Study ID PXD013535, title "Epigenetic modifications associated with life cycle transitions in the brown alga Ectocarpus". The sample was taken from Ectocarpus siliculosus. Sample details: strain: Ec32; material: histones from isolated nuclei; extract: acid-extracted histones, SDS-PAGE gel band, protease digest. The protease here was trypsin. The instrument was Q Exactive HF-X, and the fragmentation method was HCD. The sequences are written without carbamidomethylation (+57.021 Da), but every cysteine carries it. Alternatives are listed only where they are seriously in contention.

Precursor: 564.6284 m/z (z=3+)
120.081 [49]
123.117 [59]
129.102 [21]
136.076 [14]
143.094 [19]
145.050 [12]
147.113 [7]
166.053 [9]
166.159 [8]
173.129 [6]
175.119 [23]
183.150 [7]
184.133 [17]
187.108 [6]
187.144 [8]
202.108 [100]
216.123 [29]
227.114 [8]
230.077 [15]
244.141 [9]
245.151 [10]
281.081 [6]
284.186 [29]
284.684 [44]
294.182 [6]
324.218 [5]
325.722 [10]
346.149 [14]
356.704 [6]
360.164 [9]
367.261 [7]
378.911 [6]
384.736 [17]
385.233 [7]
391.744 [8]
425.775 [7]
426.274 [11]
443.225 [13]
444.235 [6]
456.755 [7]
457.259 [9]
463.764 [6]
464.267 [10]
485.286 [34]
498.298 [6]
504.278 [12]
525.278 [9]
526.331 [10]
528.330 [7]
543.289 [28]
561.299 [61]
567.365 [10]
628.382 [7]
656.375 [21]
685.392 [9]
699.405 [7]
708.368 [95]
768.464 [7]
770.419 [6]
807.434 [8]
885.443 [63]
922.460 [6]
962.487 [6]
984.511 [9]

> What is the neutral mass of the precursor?
Taking the proton mass 1.00728 off the m/z and then multiplying by 3 gives 1690.863 Da.

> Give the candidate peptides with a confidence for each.
SRPTTINDVFGSIER (prob. 0.99)

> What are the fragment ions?
708.368 (y6), 885.443 (b8), 561.299 (y5), 120.081 (imm(F)), 543.289 (b5), 175.119 (y1), 656.375 (b6), 443.225 (b8^2+), 504.278 (y4), 984.511 (b9), 244.141 (b2), 525.278 (b5-18), 807.434 (y7), 227.114 (b2-17), 628.382 (a6), 770.419 (b7), 922.460 (y8)

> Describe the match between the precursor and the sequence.
m/z calculated: 564.6286. Resulting error: -0.3 ppm.

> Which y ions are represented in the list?
y1, y4, y5, y6, y7 and y8.

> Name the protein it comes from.
Small heat shock protein heat shock protein 20 (HSP20, D7FUU6), residues 15 to 29.

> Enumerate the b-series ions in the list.
b2, b5, b6, b7, b8 and b9.